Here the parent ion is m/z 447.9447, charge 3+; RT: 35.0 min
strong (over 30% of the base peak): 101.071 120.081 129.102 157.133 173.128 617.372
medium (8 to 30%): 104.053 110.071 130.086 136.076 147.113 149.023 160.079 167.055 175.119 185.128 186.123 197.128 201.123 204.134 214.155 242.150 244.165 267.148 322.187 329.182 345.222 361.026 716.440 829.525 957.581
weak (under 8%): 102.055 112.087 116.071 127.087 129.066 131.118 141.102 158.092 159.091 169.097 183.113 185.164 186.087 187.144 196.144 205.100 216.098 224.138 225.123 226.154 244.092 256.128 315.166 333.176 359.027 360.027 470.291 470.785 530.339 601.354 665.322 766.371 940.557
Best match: ALSLQLVSK[+57.0215]GIR
Assignment confidence: more likely than not, 75%
Neutral mass: 1340.812 Da
Ions assigned: 157.133 a2, 101.071 Q immonium, 617.372 y5, 716.440 y6, 175.119 y1, 829.525 y7, 244.165 a3, 185.128 b2, 345.222 y3, 329.182 internal SLQ, 957.581 y8, 470.785 y8-NH3^2, 470.291 y8-H2O^2, 940.557 y8-NH3, 530.339 y4, 158.092 y1-NH3, 112.087 R-NH3 immonium

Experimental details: Digestion: trypsin. How were the ions fragmented? By HCD.